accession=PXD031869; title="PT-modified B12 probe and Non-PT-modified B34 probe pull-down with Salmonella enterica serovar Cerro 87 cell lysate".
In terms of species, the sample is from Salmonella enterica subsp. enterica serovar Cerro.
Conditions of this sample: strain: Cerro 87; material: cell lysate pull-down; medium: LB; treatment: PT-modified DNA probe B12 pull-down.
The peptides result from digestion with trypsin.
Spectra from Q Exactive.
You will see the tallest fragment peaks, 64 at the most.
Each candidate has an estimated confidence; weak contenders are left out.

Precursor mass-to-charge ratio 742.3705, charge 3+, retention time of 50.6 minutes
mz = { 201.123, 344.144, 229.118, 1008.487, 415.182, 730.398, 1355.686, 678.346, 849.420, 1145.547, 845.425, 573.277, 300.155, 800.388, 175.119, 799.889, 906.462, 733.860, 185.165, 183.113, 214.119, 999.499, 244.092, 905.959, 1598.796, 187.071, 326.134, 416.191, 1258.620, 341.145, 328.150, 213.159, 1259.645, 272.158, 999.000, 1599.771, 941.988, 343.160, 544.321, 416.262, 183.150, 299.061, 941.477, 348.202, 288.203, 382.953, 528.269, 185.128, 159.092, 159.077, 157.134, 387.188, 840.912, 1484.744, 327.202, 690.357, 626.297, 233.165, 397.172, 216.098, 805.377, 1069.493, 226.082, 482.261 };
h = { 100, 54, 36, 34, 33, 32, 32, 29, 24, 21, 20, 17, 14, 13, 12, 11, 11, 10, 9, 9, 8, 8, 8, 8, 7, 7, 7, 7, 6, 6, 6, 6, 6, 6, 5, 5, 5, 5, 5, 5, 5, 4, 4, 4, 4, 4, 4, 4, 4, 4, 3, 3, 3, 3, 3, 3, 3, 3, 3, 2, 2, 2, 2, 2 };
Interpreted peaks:
175.119 → y1
288.203 → y2
416.262 → y3
544.321 → y4
730.398 → y5
845.425 → y6
1008.487 → y7
1145.547 → y8
573.277 → y8 2+
1258.620 → y9
1355.686 → y10
678.346 → y10 2+
799.889 → y12 2+
849.420 → y13 2+
905.959 → y14 2+
941.477 → y15 2+
999.000 → y16 2+
229.118 → b2
344.144 → b3
415.182 → b4
528.269 → b5
733.860 → y11-H2O 2+
840.912 → y13-NH3 2+
326.134 → b3-H2O
397.172 → b4-H2O
201.123 → a2
387.188 → a4
157.134 → int(AI-CO)
159.077 → int(DA-CO)
185.128 → int(AI)
185.165 → int(IV-CO)
187.071 → int(DA)
213.159 → int(IV)
214.119 → int(VN)
216.098 → int(NE-CO)
226.082 → int(NE-H2O)
244.092 → int(NE)
300.155 → int(LDA)
327.202 → int(IVN)
341.145 → int(NEP)
343.160 → int(VNE)
348.202 → int(PLH)
626.297 → int(PLHYD)
159.092 → W immonium
800.388 → y12 2+ isotope
906.462 → y14 2+ isotope
999.499 → y16 2+ isotope
Best hit: DLDAIVNEPLHYDWQQLR - 0.99
Modifications: none
Error: -0.7 ppm
Share of listed intensity explained: 89%
Bonds covered: 15 of 17
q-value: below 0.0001
Observed mass: 2224.090 Da